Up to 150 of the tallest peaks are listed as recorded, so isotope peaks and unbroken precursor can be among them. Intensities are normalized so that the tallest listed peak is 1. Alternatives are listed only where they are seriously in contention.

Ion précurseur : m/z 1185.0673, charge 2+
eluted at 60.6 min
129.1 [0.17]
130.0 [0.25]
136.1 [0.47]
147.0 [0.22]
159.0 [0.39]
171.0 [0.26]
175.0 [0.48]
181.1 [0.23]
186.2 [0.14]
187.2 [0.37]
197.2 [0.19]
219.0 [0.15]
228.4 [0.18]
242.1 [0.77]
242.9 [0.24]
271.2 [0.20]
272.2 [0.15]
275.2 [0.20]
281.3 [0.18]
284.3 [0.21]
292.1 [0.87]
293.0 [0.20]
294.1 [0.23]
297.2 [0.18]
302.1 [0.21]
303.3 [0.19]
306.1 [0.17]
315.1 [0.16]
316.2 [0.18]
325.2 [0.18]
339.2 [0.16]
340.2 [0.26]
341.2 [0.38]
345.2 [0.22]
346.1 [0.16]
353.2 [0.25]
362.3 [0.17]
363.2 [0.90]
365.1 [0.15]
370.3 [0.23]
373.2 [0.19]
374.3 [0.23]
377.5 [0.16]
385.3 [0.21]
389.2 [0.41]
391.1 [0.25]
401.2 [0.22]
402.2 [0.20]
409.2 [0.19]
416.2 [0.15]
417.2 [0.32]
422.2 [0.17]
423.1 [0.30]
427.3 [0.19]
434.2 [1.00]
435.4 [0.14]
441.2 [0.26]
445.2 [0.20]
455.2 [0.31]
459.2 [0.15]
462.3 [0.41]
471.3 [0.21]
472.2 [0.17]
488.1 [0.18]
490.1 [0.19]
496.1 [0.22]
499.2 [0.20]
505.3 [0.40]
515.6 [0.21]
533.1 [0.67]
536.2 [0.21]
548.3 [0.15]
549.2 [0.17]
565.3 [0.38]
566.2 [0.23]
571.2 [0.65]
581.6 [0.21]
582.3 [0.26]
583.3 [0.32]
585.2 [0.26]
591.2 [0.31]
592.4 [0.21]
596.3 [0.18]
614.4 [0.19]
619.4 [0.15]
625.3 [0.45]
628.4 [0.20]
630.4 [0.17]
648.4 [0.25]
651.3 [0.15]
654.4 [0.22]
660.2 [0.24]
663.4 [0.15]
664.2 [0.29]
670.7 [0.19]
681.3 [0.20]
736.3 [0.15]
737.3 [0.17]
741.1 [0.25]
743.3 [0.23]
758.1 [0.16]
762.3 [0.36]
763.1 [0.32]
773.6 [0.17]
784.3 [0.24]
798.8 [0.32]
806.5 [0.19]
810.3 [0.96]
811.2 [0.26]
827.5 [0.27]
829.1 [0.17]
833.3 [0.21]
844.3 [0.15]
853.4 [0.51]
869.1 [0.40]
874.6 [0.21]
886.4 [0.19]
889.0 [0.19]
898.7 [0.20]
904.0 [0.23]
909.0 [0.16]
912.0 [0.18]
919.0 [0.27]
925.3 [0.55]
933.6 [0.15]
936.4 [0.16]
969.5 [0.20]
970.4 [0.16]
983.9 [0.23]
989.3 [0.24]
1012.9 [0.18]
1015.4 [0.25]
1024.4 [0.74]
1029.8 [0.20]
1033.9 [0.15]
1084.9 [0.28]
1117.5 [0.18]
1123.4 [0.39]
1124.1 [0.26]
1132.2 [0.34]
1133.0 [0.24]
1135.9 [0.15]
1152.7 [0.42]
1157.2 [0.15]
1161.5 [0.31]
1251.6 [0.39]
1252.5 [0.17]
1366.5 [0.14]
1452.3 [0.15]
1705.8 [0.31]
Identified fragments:
434.2: b4
810.3: y7
363.2: b3
292.1: b2
1024.4: y9
533.1: b5
925.3: y8
853.4: y16(2+)
175.0: y1
625.3: y5
1123.4: y10
1251.6: y12
417.2: b4-17
1705.8: y16
664.2: b6
919.0: y17(2+)
811.2: y7 isotope
374.3: y3
743.3: b7-18
1252.5: y12 isotope
435.4: b4 isotope
1366.5: y13
Candidates, best first: {"YQAAVMPLEDGAVVDANGH(cam)AQR": "75%"}

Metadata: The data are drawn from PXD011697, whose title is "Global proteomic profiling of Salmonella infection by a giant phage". In terms of species, the sample is from Salmonella phage SPN3US. Conditions of this sample: material: cells; medium: M9CA medium with glucose. Enzyme: trypsin. Measurements were performed with Orbitrap Fusion Lumos as the instrument. Fragment tolerance: 0.5 m/z.